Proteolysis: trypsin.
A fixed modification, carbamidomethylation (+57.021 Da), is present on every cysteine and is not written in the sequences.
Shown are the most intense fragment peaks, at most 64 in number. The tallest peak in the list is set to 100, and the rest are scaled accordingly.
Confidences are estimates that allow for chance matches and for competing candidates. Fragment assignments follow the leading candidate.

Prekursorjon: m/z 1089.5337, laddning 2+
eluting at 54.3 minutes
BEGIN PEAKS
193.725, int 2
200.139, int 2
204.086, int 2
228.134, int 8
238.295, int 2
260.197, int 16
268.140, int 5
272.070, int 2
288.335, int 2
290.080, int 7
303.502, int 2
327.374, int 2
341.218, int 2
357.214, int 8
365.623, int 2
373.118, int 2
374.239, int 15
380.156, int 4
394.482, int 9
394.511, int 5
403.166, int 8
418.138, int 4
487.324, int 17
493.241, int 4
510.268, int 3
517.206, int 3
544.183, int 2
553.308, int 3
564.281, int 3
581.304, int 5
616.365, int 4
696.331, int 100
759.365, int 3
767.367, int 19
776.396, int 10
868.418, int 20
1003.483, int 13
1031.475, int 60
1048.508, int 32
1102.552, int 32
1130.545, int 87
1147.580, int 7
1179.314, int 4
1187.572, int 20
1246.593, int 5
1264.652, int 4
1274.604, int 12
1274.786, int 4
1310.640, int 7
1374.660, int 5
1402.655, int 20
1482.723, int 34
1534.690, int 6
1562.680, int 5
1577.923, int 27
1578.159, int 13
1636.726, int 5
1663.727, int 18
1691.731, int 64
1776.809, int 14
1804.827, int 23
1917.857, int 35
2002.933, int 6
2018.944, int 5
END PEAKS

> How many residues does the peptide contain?
Residue count: 19.

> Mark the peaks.
200.139 = internal-LN-CO, 228.134 = internal-LN, 260.197 = y_2, 268.140 = b_2, 272.070 = internal-CE-H2O, 290.080 = internal-CE, 341.218 = internal-LNL, 357.214 = y_3-NH3, 374.239 = y_3, 380.156 = b_3-NH3, 403.166 = internal-CEL, 418.138 = internal-QCE, 487.324 = y_4, 493.241 = b_4-NH3, 510.268 = b_4, 517.206 = internal-CELN, 553.308 = a_5, 564.281 = b_5-NH3, 581.304 = b_5, 616.365 = y_5, 696.331 = b_6, 759.365 = y_6-NH3, 767.367 = b_7, 776.396 = y_6, 868.418 = b_8, 1003.483 = a_9, 1031.475 = b_9, 1048.508 = y_9, 1102.552 = a_10, 1130.545 = b_10, 1147.580 = y_10, 1187.572 = b_11, 1274.604 = b_12, 1310.640 = y_11, 1374.660 = a_13, 1402.655 = b_13, 1482.723 = y_13, 1534.690 = a_14, 1562.680 = b_14, 1663.727 = a_15, 1691.731 = b_15, 1776.809 = a_16, 1804.827 = b_16

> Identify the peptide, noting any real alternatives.
* (pyro)-QRELADATYVGSQCELNLK (high, 99%)

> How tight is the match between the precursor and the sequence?
theoretical_mz=1089.5284; error=+4.8 ppm.

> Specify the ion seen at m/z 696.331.
The annotation at m/z 696.331 is b_6, which stands for the first 6 residues (QRELAD), charge 1+.

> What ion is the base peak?
m/z 696.331 represents b_6, namely the first 6 residues (QRELAD), charge 1+.

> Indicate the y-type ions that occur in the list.
y2, y3, y4, y5, y6, y9, y10, y11 and y13.